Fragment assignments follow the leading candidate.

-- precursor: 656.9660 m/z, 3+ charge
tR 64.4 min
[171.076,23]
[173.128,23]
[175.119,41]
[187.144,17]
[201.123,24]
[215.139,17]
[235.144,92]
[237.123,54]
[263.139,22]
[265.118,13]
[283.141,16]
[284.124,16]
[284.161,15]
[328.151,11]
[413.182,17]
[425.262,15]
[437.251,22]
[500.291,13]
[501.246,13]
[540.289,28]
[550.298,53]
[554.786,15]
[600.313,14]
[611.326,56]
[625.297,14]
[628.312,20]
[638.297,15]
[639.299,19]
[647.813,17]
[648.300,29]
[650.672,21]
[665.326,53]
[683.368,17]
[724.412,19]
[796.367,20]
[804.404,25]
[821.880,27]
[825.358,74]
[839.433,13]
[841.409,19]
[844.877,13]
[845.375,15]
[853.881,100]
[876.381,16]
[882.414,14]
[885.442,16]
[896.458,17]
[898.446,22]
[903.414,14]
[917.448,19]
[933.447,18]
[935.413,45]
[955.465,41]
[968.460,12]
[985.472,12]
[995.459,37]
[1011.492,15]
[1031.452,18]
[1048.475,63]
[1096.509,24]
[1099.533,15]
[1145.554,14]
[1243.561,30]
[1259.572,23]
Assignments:
mz,ion
175.119,y1
235.144,a2
237.123,internal YT-CO
263.139,b2
265.118,internal YT
413.182,y6 2+
550.298,y4
648.300,y5-NH3
665.326,y5
796.367,y13 2+
821.880,y14-CH4SO 2+
825.358,y6
844.877,y14-H2O 2+
845.375,y14-NH3 2+
853.881,y14 2+
903.414,y15-CH4SO 2+
935.413,y15 2+
995.459,y8
1031.452,b9
1096.509,y9
1259.572,y10
Match: VYDGKM[Oxidation]YTGLC[Carbamidomethyl]N[Deamidated]FVER [secure, 99%]
Molecular formula: C86H129N21O28S2 | Calculated monoisotopic mass: 1967.8757 Da | Precursor mass error: +0.2 ppm | Cleavages seen: 11 of 15 | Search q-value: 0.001 | From protein: Metalloproteinase inhibitor 3 (TIMP3, P35625) | Protein positions: 108-123 | Taxon: Homo sapiens | Precursor neutral mass: 1967.876 Da

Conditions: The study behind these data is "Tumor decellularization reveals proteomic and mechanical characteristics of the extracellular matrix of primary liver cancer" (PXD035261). The sample under study is from Homo sapiens. enzyme=trypsin. Acquisition details: instrument Orbitrap Fusion Lumos, fragmentation HCD.